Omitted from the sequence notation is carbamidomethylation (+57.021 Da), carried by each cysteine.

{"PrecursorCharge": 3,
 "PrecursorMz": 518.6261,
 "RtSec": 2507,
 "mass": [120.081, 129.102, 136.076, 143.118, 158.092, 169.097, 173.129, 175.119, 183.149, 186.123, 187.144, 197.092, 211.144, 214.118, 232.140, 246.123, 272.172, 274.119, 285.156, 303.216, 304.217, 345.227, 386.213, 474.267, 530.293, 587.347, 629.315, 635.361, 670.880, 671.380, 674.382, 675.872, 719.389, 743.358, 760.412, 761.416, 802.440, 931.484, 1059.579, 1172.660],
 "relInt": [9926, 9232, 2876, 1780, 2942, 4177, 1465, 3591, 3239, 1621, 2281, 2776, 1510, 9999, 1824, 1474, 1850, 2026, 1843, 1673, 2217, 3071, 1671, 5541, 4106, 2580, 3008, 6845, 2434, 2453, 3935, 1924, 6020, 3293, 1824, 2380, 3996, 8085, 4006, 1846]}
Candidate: VNAPLKEQSIEIGR (near certain, 99%)
Modified residues: none
Theoretical neutral mass: 1552.8573 Da
Mass error: -0.5 ppm
Cleavages seen: 12 of 13
Taxon: Fervidobacterium pennivorans
Observed mass: 1552.856 Da
Order taken from the database: V1-N2
Fragment ions:
* 158.092 = y1-NH3
* 169.097 = internal AP
* 175.119 = y1
* 183.149 = internal PL-CO
* 186.123 = a2
* 197.092 = b2-NH3
* 211.144 = internal PL
* 214.118 = b2
* 232.140 = y2
* 285.156 = b3
* 345.227 = y3
* 474.267 = y4
* 530.293 = y9++
* 587.347 = y5
* 635.361 = y11++
* 670.880 = y12++
* 671.380 = y12++ isotope
* 674.382 = y6
* 719.389 = y13-NH3++
* 802.440 = y7
* 931.484 = y8
* 1059.579 = y9
* 1172.660 = y10

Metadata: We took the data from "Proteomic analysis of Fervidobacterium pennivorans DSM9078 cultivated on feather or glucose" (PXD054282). Species: Fervidobacterium pennivorans DSM 9078. Sample conditions: strain: DSM 9078; genome: CP003260. Digestion of the proteins employed trypsin. Spectra from Orbitrap Exploris 480.